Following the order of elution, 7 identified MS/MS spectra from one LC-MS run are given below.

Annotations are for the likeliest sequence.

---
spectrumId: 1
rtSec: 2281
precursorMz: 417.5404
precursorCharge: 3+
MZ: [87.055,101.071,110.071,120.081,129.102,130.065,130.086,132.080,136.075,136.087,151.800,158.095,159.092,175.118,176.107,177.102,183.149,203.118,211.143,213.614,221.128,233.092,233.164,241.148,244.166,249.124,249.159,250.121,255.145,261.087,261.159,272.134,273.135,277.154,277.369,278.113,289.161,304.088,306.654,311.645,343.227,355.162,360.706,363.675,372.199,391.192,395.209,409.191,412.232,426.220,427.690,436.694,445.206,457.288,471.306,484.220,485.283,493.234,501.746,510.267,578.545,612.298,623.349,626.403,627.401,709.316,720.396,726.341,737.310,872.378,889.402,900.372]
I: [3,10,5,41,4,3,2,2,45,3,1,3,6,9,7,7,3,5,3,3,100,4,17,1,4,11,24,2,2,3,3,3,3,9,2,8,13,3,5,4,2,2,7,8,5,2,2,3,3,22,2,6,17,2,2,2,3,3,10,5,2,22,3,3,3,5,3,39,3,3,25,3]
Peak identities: Imm-N = 87.06 | Imm-H = 110.07 | Imm-F = 120.08 | Imm-Y = 136.08 | Imm-W = 159.09 | y1 = 175.12 | y3^2+ = 213.61 | a2 = 221.13 | internal-FI-28 = 233.16 | b2 = 249.12 | internal-IY-28 = 249.16 | internal-FI = 261.16 | y2-17 = 272.13 | internal-IY = 277.15 | internal-YN = 278.11 | y2 = 289.16 | y4^2+ = 306.65 | y5-17^2+ = 355.16 | y5^2+ = 363.68 | y3-17 = 409.19 | y3 = 426.22 | y6-17^2+ = 436.69 | y6^2+ = 445.21 | y7-17^2+ = 493.23 | y7^2+ = 501.75 | y4 = 612.30 | y5-17 = 709.32 | y5 = 726.34 | y6-17 = 872.38 | y6 = 889.40
Peptide call: TFIYNWHNR (secure, 99%)
Precursor mass error: +0.1 ppm; Matched intensity: 77%

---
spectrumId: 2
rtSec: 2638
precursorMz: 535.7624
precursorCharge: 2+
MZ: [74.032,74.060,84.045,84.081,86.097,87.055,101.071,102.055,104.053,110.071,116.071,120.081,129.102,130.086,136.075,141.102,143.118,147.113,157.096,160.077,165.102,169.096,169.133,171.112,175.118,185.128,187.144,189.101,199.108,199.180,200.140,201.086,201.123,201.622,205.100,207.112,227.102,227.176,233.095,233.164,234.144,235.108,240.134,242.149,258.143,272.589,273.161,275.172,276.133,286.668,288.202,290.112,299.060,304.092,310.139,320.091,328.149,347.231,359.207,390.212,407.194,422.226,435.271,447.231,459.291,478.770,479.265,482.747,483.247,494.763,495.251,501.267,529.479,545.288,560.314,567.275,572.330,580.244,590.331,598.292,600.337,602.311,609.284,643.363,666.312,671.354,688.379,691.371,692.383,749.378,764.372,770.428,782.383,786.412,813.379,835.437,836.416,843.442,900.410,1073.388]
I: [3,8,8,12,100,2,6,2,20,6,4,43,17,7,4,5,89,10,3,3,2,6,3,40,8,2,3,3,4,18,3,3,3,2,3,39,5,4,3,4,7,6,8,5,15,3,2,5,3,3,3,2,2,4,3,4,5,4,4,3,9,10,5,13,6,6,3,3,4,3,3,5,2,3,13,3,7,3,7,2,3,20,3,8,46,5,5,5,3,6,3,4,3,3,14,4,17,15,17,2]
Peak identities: Imm-K-17 = 84.08 | Imm-L/I = 86.10 | Imm-M = 104.05 | Imm-F = 120.08 | y1-18 = 129.10 | y1-17 = 130.09 | a2 = 143.12 | y1 = 147.11 | b2 = 171.11 | internal-LS = 201.12 | internal-SF-28 = 207.11 | y2 = 234.14 | internal-SF = 235.11 | b3-18 = 240.13 | b3 = 258.14 | internal-GM[Oxidation]D = 320.09 | y3 = 347.23 | y7^2+ = 407.19 | y5-64 = 545.29 | y6-64 = 602.31 | y5 = 609.28 | y6 = 666.31 | y7-64 = 749.38 | y7 = 813.38 | y8-64 = 836.42 | y8 = 900.41
Peptide call: GLSFGM[Oxidation]DLSK (secure, 99%)
Precursor mass error: -1.1 ppm; Matched intensity: 62%
Likely also present: AVKDSGIVFQIGSQR (3+, m/z 535.63): y1 = 175.12 | y3 = 390.21 | y4 = 447.23 | b5 = 501.27 | y5 = 560.31 | y7 = 835.44

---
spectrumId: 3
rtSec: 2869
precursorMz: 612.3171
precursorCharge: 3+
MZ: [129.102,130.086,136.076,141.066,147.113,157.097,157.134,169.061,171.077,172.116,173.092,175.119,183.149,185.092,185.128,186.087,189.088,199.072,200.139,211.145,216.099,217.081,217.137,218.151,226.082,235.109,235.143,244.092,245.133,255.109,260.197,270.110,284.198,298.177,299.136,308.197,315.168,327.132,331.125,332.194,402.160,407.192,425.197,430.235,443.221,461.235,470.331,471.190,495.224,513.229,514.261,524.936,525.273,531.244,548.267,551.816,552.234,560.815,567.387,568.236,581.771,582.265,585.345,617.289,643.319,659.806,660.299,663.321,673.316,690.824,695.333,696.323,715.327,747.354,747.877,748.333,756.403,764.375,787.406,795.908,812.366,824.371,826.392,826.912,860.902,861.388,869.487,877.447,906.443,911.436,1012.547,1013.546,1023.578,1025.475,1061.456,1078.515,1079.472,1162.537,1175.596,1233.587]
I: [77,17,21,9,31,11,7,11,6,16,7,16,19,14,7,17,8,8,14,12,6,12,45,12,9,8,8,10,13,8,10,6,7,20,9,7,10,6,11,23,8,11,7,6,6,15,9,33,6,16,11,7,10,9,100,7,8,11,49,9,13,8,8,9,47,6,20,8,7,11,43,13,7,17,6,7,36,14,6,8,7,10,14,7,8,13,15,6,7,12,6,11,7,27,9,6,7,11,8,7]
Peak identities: y1-18 = 129.10 | y1-17 = 130.09 | y1 = 147.11 | a2 = 217.14 | b2 = 245.13 | y2 = 260.20 | y5^2+ = 284.20 | y4 = 470.33 | y10-18^2+ = 551.82 | y10^2+ = 560.82 | y5 = 567.39 | b6 = 715.33 | y14-17^2+ = 787.41 | y14^2+ = 795.91 | b7 = 812.37 | y9 = 1023.58
Peptide call: MLPPM[Oxidation]EPPTEEPPIIK (probable, 90%)
Precursor mass error: +2.1 ppm; Matched intensity: 22%

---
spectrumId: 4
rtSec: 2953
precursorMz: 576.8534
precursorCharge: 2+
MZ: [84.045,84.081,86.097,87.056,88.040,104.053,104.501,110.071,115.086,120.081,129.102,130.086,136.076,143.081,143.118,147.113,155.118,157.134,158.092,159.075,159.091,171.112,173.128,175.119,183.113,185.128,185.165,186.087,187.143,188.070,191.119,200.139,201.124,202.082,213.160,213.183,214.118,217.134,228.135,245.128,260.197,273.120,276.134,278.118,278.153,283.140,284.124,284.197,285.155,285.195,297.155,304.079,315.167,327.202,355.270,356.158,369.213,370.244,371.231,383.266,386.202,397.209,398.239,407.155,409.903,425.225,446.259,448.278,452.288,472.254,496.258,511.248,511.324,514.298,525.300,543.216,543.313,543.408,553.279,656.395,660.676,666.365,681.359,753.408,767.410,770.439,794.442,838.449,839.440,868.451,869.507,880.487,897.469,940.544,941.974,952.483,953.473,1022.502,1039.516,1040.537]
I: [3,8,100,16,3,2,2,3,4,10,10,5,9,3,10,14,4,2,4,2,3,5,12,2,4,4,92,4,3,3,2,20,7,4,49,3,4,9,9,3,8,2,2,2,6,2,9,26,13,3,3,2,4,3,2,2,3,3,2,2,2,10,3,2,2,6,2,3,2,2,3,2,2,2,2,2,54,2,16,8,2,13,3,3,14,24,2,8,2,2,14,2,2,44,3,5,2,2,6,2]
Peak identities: Imm-E-18 = 84.05 | Imm-K-17 = 84.08 | Imm-L/I = 86.10 | Imm-N = 87.06 | y1-18 = 129.10 | y1-17 = 130.09 | internal-AV-28 = 143.12 | y1 = 147.11 | internal-IA-28 = 157.13 | internal-AV = 171.11 | internal-IA = 185.13 | a2 = 185.17 | internal-NL-28 = 200.14 | b2 = 213.16 | internal-VN = 214.12 | internal-NL = 228.14 | y2 = 260.20 | internal-PGE = 284.12 | b3 = 284.20 | internal-AVN = 285.16 | internal-VNL = 327.20 | a4 = 355.27 | y3-18 = 371.23 | b4 = 383.27 | internal-LPGE = 397.21 | internal-IAVN = 398.24 | y4 = 446.26 | y5-18 = 525.30 | y5 = 543.31 | y6 = 656.40 | y7-17 = 753.41 | y7 = 770.44 | y8 = 869.51 | y9 = 940.54
Peptide call: VIAVNLPGEIK (secure, 99%)
Precursor mass error: +0.7 ppm; Matched intensity: 70%
Likely also present: LSNATLGAFMK (2+, m/z 576.81): b2 = 201.12 | y2 = 278.15 | b3 = 315.17 | b4 = 386.20 | y3 = 425.23 | y4 = 496.26 | y5 = 553.28 | y6 = 666.37 | y7 = 767.41 | y8 = 838.45 | y10 = 1039.52

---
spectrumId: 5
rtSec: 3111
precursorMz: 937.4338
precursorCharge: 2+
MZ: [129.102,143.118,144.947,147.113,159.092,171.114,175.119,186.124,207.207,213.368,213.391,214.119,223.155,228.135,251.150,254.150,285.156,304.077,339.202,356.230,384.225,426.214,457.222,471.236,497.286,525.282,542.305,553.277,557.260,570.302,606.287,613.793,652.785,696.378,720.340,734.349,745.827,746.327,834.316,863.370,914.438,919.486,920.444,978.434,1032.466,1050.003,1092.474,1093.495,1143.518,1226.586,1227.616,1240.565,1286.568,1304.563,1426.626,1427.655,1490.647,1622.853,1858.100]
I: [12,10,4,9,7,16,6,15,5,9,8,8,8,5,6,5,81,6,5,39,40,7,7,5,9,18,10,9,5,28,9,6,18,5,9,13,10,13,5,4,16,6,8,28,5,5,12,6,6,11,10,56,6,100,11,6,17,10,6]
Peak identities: y1-18 = 129.10 | a2 = 143.12 | y1 = 147.11 | Imm-W = 159.09 | b2 = 171.11 | internal-NV-28 = 186.12 | internal-NV = 214.12 | internal-IN = 228.14 | b3 = 285.16 | a4 = 356.23 | b4 = 384.23 | a5 = 542.31 | b5-17 = 553.28 | b5 = 570.30 | y6 = 606.29 | y13^2+ = 652.79 | y8 = 734.35 | y14^2+ = 745.83 | y14^2+ 13C = 746.33 | y9-18 = 863.37 | y10-64 = 914.44 | y10 = 978.43 | y11 = 1092.47 | y12-64 = 1143.52 | y13-64 = 1240.57 | y13-18 = 1286.57 | y13 = 1304.56 | y14 = 1490.65
Peptide call: GINVWPDNPM[Oxidation]GAGAEAMK (secure, 99%)
Precursor mass error: +1.7 ppm; Matched intensity: 73%

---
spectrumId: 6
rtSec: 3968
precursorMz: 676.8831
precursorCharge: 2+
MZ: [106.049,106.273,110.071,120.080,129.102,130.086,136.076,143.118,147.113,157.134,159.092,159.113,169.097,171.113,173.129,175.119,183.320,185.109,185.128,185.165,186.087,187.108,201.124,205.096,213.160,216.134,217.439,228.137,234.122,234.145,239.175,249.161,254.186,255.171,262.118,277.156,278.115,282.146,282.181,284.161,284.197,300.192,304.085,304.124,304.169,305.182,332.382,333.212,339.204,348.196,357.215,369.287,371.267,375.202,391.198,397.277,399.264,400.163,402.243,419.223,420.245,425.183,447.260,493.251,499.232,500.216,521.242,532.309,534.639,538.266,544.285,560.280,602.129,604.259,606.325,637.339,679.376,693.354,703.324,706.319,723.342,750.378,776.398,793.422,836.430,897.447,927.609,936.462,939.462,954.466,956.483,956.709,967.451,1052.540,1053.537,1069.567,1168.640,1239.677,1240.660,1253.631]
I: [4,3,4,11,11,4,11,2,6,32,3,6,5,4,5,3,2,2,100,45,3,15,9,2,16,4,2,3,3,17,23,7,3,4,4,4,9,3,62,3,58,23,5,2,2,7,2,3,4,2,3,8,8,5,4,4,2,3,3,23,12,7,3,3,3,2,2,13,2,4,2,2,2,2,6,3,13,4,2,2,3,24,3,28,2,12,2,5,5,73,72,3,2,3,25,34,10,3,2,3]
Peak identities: Imm-F = 120.08 | y1-18 = 129.10 | y1-17 = 130.09 | Imm-Y = 136.08 | internal-AV-28 = 143.12 | y1 = 147.11 | a2 = 157.13 | internal-AV = 171.11 | b2 = 185.13 | internal-VI-28 = 185.17 | internal-NA = 186.09 | internal-VI = 213.16 | y2-18 = 216.13 | internal-NF-28 = 234.12 | y2 = 234.15 | internal-IY-28 = 249.16 | internal-NF = 262.12 | internal-IY = 277.16 | internal-YN = 278.12 | b3 = 284.20 | y3 = 305.18 | a4 = 369.29 | internal-NFL = 375.20 | internal-IYN = 391.20 | b4 = 397.28 | y4 = 419.22 | internal-YNF = 425.18 | internal-AVIY = 447.26 | y5 = 532.31 | internal-IYNF = 538.27 | y6 = 679.38 | y7-17 = 776.40 | y7 = 793.42 | y8-17 = 939.46 | y8 = 956.48 | y9-17 = 1052.54 | y9 = 1069.57 | y10 = 1168.64 | y11 = 1239.68
Peptide call: LAVIYNFLNASK (secure, 99%)
Precursor mass error: +1.2 ppm; Matched intensity: 58%
Likely also present: VSLVGFGSWSVSK (2+, m/z 676.86): b2 = 187.11 | b3 = 300.19 | y3 = 333.21 | y4 = 420.25 | y5 = 606.33 | y6 = 693.35 | y7 = 750.38 | y8 = 897.45 | y9 = 954.47 | y10 = 1053.54

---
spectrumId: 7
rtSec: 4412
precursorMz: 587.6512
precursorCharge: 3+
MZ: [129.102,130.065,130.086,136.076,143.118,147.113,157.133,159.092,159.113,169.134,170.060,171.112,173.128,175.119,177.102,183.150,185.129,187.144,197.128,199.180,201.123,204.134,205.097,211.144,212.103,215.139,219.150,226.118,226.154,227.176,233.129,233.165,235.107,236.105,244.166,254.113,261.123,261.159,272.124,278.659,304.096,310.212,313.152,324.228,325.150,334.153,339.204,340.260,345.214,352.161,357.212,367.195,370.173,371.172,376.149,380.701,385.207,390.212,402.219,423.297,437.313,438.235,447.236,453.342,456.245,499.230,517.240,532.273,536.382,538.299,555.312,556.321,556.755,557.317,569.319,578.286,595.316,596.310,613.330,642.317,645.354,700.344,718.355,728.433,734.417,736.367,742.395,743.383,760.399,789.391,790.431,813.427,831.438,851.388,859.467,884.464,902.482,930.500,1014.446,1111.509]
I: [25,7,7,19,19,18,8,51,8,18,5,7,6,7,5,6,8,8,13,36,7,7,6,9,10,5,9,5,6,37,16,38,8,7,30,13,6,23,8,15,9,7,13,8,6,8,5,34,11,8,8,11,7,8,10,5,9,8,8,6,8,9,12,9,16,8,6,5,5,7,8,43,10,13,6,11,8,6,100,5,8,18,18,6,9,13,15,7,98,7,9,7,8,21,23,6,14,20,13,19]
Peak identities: y1-18 = 129.10 | y1-17 = 130.09 | internal-AV-28 = 143.12 | y1 = 147.11 | internal-IA-28 = 157.13 | Imm-W = 159.09 | internal-AV = 171.11 | internal-SI-28 = 173.13 | internal-FG-28 = 177.10 | internal-IA = 185.13 | internal-SI = 201.12 | internal-FG = 205.10 | internal-PN = 212.10 | y2-18 = 226.15 | a2 = 233.17 | y2 = 244.17 | internal-PSS-18 = 254.11 | b2 = 261.16 | internal-PSS = 272.12 | y5^2+ = 278.66 | internal-PNT = 313.15 | internal-FW = 334.15 | y3 = 345.21 | internal-GPNT = 370.17 | internal-WPS = 371.17 | y7^2+ = 380.70 | internal-PSSI = 385.21 | b3 = 447.24 | internal-PSSIA = 456.25 | y5-18 = 538.30 | internal-PSSIAV = 555.31 | y6-18 = 595.32 | y6-17 = 596.31 | y6 = 613.33 | b6-18 = 700.34 | b6 = 718.36 | y7-18 = 742.40 | y7 = 760.40 | b7-18 = 813.43 | b7 = 831.44 | y8 = 859.47 | b8-18 = 884.46 | b8 = 902.48 | y9 = 930.50
Peptide call: IFWPSSIAVFGPNTPK (secure, 99%)
Precursor mass error: +1.2 ppm; Matched intensity: 55%
Likely also present: IILIPVPYDGTSTWGK (3+, m/z 587.33): y2 = 204.13 | b2 = 227.18 | b3 = 340.26 | y3 = 390.21 | b4 = 453.34 | y7 = 736.37 | y8 = 851.39 | y9 = 1014.45 | y10 = 1111.51

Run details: This one is from Maribacter sp. MAR_2009_72. The study asks how particle-associated Maribacter strains degrade laminarin without a canonical polysaccharide utilization locus. Maribacter sp. MAR_2009_72 was grown on limiting casamino acids alone or with added laminarin, glucose or galactose, in triplicate cultures, and whole-cell proteomes were compared. Conditions of this sample: strain: MAR_2009_72 (DSM 29384); material: cells; medium: HaHa_100V with 0.3 g/L casamino acids; treatment: galactose; dose: 2 g/L; time: harvest at OD600 0.25. Proteins were proteolysed with trypsin. Mass spectrometer: Q Exactive HF. Fragmentation method: HCD.